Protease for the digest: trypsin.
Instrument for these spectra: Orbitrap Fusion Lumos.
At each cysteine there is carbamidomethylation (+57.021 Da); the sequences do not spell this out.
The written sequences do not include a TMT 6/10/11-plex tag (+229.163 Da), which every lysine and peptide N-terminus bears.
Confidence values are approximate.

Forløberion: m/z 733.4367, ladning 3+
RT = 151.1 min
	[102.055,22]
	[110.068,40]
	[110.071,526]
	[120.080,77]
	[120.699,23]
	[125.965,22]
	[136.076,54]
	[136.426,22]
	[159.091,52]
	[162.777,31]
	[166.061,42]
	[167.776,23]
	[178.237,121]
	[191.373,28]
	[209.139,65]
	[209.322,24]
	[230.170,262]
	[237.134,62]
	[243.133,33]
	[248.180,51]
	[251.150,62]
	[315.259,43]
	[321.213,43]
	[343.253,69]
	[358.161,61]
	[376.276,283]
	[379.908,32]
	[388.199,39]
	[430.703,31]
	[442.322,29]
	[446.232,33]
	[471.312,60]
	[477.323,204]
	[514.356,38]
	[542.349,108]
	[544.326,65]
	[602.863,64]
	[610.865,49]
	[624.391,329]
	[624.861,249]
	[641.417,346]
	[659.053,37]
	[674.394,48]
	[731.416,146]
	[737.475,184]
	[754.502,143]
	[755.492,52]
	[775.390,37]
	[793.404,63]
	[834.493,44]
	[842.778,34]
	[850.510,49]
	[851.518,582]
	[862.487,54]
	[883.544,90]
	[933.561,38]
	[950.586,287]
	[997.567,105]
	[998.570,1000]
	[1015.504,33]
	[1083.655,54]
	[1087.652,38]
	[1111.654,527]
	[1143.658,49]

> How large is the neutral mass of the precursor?
Taking the proton mass 1.00728 off the m/z and then multiplying by 3 gives 2197.288 Da.

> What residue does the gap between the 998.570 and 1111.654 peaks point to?
The observed gap, 113.084, agrees with the residue mass of leucine or isoleucine (L/I), 113.084.

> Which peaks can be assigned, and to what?
mz,ion
376.276,y1
477.323,y2
624.391,y3
737.475,y4
851.518,y5
950.586,y6
1087.652,y7
544.326,y7 2+
343.253,b1
471.312,b2
542.349,b3
641.417,b4
754.502,b5
883.544,b6
998.570,b7
1111.654,b8
624.861,b9 2+
674.394,b10 2+
731.416,b11 2+
834.493,y5-NH3
933.561,y6-NH3
315.259,a1
514.356,a3
1083.655,a8
209.139,int(HV-CO)
237.134,int(HV)
243.133,int(LE)
251.150,int(IH)
358.161,int(LED)
102.055,immonium E
110.071,immonium H
120.080,immonium F
230.170,cleaved tag

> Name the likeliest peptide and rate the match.
LQAVLEDIHVNLFTK (confident, 99%)

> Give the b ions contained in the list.
b1, b2, b3, b4, b5, b6, b7, b8, b9, b10 and b11.

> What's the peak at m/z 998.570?
For m/z 998.570, the assignment is b7: the first 7 residues (LQAVLED), charge 1+.

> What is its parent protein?
Glutamate--tRNA ligase (EPRS1, A0ABI7W2Q3), residues 1407 to 1421.

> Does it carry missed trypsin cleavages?
None present.